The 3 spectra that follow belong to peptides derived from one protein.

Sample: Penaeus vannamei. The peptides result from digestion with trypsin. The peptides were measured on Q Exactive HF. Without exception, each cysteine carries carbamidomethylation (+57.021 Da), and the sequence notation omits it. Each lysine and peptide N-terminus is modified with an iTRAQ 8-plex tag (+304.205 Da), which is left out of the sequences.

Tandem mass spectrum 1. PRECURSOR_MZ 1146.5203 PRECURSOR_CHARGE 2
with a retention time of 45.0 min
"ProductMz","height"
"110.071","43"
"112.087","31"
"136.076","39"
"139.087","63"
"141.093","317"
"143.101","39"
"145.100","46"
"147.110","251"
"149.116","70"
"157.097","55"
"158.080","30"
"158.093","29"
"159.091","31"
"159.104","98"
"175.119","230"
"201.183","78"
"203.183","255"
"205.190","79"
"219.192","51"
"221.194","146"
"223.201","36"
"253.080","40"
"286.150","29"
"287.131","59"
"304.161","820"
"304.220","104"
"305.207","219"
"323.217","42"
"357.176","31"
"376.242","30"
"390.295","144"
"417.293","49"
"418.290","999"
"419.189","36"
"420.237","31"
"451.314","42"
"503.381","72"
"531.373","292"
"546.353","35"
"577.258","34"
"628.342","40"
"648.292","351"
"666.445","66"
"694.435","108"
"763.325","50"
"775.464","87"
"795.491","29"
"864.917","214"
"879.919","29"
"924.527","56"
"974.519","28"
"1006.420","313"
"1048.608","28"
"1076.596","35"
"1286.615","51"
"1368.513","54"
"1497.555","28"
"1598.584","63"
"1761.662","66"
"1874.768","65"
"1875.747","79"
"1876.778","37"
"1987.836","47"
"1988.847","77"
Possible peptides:
* LLYTESCDGWDASADER, 0.99
Fragment ions: 175.12: y1 +R | 304.16: y2 +E | 419.19: y3 +D | 577.26: y5 +SA | 648.29: y6 +A | 763.33: y7 +D | 1006.42: y9 +GW | 1368.51: y12 +SCD | 1497.56: y13 +E | 1598.58: y14 +T | 1761.66: y15 +Y | 1874.77: y16 +L | 418.29: b1 +L | 531.37: b2 +L | 694.44: b3 +Y | 795.49: b4 +T | 924.53: b5 +E | 1286.62: b8 +SCD | 1988.85: b15 | 158.09: y1-NH3 | 286.15: y2-H2O | 287.13: y2-NH3 | 390.30: a1 | 503.38: a2 | 666.45: a3 | 112.09: imm(R-NH3) | 136.08: imm(Y) | 159.09: imm(W)

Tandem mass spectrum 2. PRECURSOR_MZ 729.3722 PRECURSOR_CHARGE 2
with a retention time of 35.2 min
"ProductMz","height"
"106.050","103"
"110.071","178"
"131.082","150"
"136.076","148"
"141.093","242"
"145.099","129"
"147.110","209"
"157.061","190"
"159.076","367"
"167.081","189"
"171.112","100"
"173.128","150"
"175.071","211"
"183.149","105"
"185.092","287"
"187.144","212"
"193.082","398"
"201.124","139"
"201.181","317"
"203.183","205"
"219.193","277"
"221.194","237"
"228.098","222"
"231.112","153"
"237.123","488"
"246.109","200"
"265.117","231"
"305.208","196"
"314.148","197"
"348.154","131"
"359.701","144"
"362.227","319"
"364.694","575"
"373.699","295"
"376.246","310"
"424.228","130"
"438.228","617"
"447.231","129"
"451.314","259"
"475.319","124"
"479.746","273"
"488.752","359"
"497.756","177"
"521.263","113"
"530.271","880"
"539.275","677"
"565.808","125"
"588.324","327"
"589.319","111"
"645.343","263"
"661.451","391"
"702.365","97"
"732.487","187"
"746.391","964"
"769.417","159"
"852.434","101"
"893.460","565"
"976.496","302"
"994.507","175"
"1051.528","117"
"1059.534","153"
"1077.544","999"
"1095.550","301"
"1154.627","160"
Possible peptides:
* GPEGTFTTVASS, 0.99
Fragment ions: 106.05: y1 +S | 193.08: y2 +S | 362.23: b1 +G | 588.32: b3 +PE | 645.34: b4 +G | 746.39: b5 +T | 893.46: b6 +F | 994.51: b7 +T | 1095.55: b8 +T | 175.07: y2-H2O | 246.11: y3-H2O | 976.50: b7-H2O | 1077.54: b8-H2O | 305.21: intact tag

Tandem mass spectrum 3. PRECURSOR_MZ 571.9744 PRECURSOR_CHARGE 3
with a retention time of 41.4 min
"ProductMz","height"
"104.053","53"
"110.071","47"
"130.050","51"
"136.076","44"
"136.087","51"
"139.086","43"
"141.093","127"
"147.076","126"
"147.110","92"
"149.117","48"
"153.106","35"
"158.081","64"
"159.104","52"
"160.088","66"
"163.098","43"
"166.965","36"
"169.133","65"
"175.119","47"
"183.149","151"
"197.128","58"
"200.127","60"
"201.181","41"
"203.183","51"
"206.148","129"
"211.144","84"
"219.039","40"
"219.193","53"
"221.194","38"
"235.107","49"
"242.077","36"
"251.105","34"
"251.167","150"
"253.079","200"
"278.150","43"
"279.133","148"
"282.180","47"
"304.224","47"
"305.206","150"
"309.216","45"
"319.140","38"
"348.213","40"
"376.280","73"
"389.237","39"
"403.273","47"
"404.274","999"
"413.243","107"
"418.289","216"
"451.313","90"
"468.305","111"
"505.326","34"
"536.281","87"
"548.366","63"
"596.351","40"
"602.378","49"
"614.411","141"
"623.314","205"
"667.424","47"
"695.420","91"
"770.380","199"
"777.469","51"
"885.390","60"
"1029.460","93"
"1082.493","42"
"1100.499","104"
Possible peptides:
* VPIAGSDFSTRPY, 0.99
Fragment ions: 279.13: y2 +PY | 536.28: y4 +TR | 623.31: y5 +S | 770.38: y6 +F | 1029.46: y9 +GSD | 1100.50: y10 +A | 404.27: b1 +V | 614.41: b3 +PI | 1082.49: y10-H2O | 376.28: a1 | 282.18: int. PIA | 136.08: imm(Y)

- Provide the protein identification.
  Glucosylceramidase (C7M84_019076, A0A3R7MJ37).

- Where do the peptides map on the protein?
  GPEGTFTTVASS (58-69), VPIAGSDFSTRPY (147-159), LLYTESCDGWDASADER (356-372).

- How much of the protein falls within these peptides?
  Together they cover 42 out of 537 residues (8%).